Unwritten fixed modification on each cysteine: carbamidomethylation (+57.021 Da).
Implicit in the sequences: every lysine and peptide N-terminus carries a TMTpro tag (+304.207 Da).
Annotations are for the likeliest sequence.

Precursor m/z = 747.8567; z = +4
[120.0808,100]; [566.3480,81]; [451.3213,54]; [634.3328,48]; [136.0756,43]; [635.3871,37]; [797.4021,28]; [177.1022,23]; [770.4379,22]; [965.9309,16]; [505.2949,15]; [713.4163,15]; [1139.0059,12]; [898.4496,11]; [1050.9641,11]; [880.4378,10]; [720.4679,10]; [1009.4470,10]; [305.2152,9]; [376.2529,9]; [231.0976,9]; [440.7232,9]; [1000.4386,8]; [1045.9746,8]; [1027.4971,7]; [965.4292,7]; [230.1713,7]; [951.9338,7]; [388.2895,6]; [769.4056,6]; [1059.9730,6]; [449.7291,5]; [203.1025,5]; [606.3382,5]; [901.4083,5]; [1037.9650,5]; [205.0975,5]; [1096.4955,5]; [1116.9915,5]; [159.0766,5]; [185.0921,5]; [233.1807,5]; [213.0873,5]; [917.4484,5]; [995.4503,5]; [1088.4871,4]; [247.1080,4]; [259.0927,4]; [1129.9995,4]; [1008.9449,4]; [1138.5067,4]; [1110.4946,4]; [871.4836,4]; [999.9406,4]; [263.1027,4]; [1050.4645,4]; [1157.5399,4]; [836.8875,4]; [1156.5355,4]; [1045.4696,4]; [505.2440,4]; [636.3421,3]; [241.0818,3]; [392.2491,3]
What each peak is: Imm-F at 120.0808, Imm-Y at 136.0756, int TG at 159.0766, int GF-28 at 177.1022, int TT-18 at 185.0921, int TT at 203.1025, int GF at 205.0975, int TE-18 at 213.0873, int TE at 231.0976, int EE-18 at 241.0818, int EE at 259.0927, int FD at 263.1027, whole tag at 305.2152, b1 at 376.2529, y1 at 451.3213, b2 at 505.2949, y2 at 566.3480, a3 at 606.3382, b3 at 634.3328, y3 at 713.4163, a4 at 769.4056, y4 at 770.4379, b4 at 797.4021, y5 at 871.4836, b5-18 at 880.4378, b5 at 898.4496, b13(2+) at 965.4292, b14-18(2+) at 999.9406, b14-17(2+) at 1000.4386, b14(2+) at 1008.9449, b14(2+)+i at 1009.4470, b6 at 1027.4971, b15-18(2+) at 1050.4645, b15-17(2+) at 1050.9641, b17-17(2+) at 1129.9995, b17(2+) at 1138.5067, b7 at 1156.5355, b7+i at 1157.5399
Likeliest peptide: AEEYTEETEEREESTTGFDK - 99%
Formula: C114[13C]14H196N26[15N]4O51 | Mass error: -1.3 ppm | Bonds covered: 14 of 19 | Source protein: Thyroid hormone receptor-associated protein 3 (THRAP3, Q9Y2W1) | Position in protein: 792-811 | Order not shown by the fragments: T8-E13

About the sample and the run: Biological source: Homo sapiens. The sample: material: cells. Digestion enzyme: trypsin. MS/MS fragmentation: HCD.